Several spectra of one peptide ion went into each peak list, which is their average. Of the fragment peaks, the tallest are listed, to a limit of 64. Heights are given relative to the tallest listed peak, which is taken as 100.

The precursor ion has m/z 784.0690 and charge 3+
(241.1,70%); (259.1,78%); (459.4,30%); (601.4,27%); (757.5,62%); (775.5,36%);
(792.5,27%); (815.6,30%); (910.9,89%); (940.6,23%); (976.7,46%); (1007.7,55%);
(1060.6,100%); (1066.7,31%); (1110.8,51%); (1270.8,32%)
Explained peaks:
- 1007.7: y9
- 910.9: y16^2
- 815.6: b15^2
Sequences that fit:
1. AAEEEQGFRPLDEASLLAYIK, 0.60

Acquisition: Taxon: Zea mays. The peptide ions were fragmented by HCD. Expect fragment mass errors of up to 0.5 m/z.